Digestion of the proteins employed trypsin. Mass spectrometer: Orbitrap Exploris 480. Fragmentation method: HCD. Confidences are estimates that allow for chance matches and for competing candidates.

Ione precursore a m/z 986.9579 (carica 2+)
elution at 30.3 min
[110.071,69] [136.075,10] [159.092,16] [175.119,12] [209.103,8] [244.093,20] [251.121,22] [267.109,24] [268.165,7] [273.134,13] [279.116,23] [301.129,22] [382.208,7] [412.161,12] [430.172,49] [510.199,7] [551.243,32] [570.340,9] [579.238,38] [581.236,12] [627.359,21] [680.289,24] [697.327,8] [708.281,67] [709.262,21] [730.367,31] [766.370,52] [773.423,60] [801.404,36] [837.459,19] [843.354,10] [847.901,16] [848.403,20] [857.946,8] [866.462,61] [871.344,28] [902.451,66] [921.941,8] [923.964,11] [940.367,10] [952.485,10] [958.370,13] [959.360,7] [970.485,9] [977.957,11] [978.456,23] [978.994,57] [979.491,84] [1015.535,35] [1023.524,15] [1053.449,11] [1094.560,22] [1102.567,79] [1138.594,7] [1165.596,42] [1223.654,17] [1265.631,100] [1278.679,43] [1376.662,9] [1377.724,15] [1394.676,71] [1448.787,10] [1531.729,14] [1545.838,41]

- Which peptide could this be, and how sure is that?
  MFYHEYSLTACGPLNAR
Probability: 99%

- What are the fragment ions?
  - 1265.631: y12
- 1102.567: y11
- 1394.676: y13
- 110.071: Imm-H
- 708.281: b5
- 902.451: y9
- 766.370: y14^2
- 430.172: int. YHE
- 579.238: b4
- 801.404: y8
- 1015.535: y10
- 551.243: a4
- 730.367: y7
- 871.344: b6
- 680.289: a5
- 267.109: int. HE
- 978.456: precursor-H2O^2 13C
- 279.116: b2
- 251.121: a2
- 301.129: int. YH
- 627.359: y6
- 848.403: y15^2 13C
- 847.901: y15^2
- 1531.729: y14
- 273.134: int. YH-CO
- 958.370: b7
- 175.119: y1
- 412.161: int. YHE-H2O
- 1053.449: b8-H2O
- 977.957: precursor-H2O^2
- 940.367: b7-H2O
- 136.075: Imm-Y
- 843.354: a6
- 570.340: y5
- 1376.662: y13-H2O
- 268.165: int. GPL
- 382.208: int. GPLN

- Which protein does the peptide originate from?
  Enolase C-terminal domain-containing protein (Amuc_1816, B2UN23), residues 1 to 17.